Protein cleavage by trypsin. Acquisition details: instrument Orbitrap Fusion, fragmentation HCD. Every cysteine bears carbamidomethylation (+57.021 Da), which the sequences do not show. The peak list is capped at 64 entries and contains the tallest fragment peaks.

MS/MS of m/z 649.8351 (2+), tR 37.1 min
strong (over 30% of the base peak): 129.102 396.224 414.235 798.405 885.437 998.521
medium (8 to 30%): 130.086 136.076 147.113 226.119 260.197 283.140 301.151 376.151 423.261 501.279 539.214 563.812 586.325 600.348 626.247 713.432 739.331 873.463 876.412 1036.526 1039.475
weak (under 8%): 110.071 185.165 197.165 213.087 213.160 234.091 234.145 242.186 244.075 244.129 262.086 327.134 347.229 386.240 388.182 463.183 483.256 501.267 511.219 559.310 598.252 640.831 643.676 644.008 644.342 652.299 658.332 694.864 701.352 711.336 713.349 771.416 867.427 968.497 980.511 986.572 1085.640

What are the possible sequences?
* GDKLSPDYYIK - 99%

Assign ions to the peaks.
{"y(1)+ +K": 147.113, "y(2)+ +I": 260.197, "y(3)+ +Y": 423.261, "y(4)+ +Y": 586.325, "y(5)+ +D": 701.352, "y(6)+ +P": 798.405, "y(7)+ +S": 885.437, "y(8)+ +L": 998.521, "y(9)++ +K": 563.812, "b(3)+ +GDK": 301.151, "b(4)+ +L": 414.235, "b(5)+ +S": 501.267, "b(7)+ +PD": 713.349, "b(8)+ +Y": 876.412, "b(9)+ +Y": 1039.475, "y(1)-H2O+": 129.102, "y(1)-NH3+": 130.086, "y(2)-H2O+": 242.186, "y(7)-H2O+": 867.427, "y(8)-H2O+": 980.511, "b(3)-H2O+": 283.140, "b(4)-H2O+": 396.224, "b(5)-H2O+": 483.256, "a(4)+": 386.240, "precursor-H2O++": 640.831, "internal-PD": 213.087, "internal-DK": 244.129, "internal-YY": 327.134, "internal-PDY": 376.151, "internal-SPDY": 463.183, "internal-PDYY": 539.214, "internal-PDYYI": 652.299, "Y immonium": 136.076}
Probable second peptide in the scan: RVESWIHTNHKPDISK [z=3] - y(2)+ 234.145, y(3)+ 347.229, y(5)+ 559.310, b(5)+ 658.332, b(6)+ 771.416